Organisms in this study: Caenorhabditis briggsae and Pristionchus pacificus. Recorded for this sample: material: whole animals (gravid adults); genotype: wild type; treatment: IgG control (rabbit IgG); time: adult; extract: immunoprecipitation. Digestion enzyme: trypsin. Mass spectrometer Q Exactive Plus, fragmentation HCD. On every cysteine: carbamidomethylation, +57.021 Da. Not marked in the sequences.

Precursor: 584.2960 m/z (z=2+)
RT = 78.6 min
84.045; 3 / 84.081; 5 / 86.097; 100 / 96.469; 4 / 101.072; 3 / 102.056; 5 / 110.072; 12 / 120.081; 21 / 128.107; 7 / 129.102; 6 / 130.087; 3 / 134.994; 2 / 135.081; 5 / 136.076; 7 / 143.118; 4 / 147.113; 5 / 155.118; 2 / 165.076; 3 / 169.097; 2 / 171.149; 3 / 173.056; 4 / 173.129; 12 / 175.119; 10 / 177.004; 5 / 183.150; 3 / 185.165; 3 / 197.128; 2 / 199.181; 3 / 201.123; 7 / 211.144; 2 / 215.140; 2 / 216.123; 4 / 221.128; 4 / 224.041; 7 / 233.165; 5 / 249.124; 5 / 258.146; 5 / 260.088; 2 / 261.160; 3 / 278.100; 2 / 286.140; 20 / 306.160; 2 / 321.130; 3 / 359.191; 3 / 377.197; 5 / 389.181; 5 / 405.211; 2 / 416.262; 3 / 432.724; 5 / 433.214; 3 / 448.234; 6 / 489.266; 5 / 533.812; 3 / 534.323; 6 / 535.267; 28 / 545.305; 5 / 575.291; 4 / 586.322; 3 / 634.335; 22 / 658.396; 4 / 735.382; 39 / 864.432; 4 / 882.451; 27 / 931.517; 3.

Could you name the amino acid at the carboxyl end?
Arginine (R)

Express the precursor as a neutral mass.
Result 1166.577 Da; calc: (m/z − 1.00728) × 2.

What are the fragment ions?
86.097 -> imm. L/I | 120.081 -> imm. F | 173.056 -> b_2 | 173.129 -> TV-CO internal | 175.119 -> y_1 | 201.123 -> TV internal | 221.128 -> FT-CO internal | 233.165 -> IF-CO internal | 249.124 -> FT internal | 258.146 -> a_3 | 261.160 -> IF internal | 286.140 -> b_3 | 306.160 -> y_2 | 359.191 -> y_7-H2O++ | 377.197 -> y_3 | 432.724 -> y_8-H2O++ | 448.234 -> y_4 | 489.266 -> y_9-H2O++ | 535.267 -> y_5 | 575.291 -> p-H2O++ | 634.335 -> y_6 | 735.382 -> y_7 | 882.451 -> y_8

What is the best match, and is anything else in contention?
GDIFTVSAAMR (99%)

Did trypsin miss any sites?
No missed cleavages.

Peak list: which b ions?
b2 and b3.